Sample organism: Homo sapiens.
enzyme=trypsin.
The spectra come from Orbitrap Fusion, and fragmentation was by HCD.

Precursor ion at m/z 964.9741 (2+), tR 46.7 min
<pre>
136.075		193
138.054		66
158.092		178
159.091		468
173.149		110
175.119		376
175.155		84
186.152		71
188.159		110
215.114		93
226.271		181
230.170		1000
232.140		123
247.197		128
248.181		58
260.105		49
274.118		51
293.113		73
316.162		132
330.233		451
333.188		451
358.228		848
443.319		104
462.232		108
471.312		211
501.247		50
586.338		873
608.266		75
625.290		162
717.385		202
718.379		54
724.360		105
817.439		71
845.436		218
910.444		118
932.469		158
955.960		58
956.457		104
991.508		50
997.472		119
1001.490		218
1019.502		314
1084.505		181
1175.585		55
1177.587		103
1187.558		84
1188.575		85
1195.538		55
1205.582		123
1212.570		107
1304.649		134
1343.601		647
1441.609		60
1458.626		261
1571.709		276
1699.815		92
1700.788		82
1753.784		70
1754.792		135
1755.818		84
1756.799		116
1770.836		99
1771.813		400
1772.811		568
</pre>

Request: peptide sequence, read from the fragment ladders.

The precursor ion at m/z 964.9741 carries charge 2+, so its neutral mass is 1927.934 Da.

We read the y series from the C-terminus, starting from water plus a proton (19.018):
y1 175.119: +156.101 = R
y2 232.140: +57.021 = G
y3 333.188: +101.048 = T
y4 462.232: +129.044 = E
y5 625.290: +163.058 = Y
y6 724.360: +99.070 = V
y7 910.444: +186.084 = W
y8 997.472: +87.028 = S
y9 1084.505: +87.033 = S
y10 1212.570: +128.065 = Q
y11 1343.601: +131.031 = M
y12 1458.626: +115.025 = D
y13 1571.709: +113.083 = L/I
Delta mass, final y ion to intact peptide (MH+): 357.23 = Q with the terminal +229.16

b ions, from the N-terminus, starting at a proton (1.007):
b1 358.228: +357.221 = Q with the terminal +229.16
b2 471.312: +113.084 = L/I
b3 586.338: +115.026 = D
b4 717.385: +131.047 = M
b5 845.436: +128.051 = Q
b6 932.469: +87.033 = S
b7 1019.502: +87.033 = S
b8 1205.582: +186.080 = W
b9 1304.649: +99.067 = V

The peptide that matches is [TMT6plex]-QLDMQSSWVYETGR, with a calculated mass of 1927.930 Da. The mass differences alone cannot distinguish L from I.

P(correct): 99%
Fragment matches:
tag ion: 230.170
b3: 586.338
b1: 358.228
y11: 1343.601
imm(W): 159.091
a1: 330.233
y3: 333.188
y1: 175.119
b7: 1019.502
y13: 1571.709
y12: 1458.626
b7-H2O: 1001.490
b5: 845.436
b2: 471.312
b4: 717.385
imm(Y): 136.075
y9: 1084.505
y1-NH3: 158.092
y5: 625.290
b6: 932.469
b9: 1304.649
y3-NH3: 316.162
y2: 232.140
b8: 1205.582
y8: 997.472
y7: 910.444
y4: 462.232
y10: 1212.570
y6: 724.360
a2: 443.319
parent-NH3(2+): 956.457
a8: 1177.587
y2-NH3: 215.114
y5-NH3: 608.266
int(YE): 293.113
a5: 817.439
y12-NH3: 1441.609
parent-H2O(2+): 955.960
y10-NH3: 1195.538
int(SW): 274.118
a7: 991.508
int(MQ): 260.105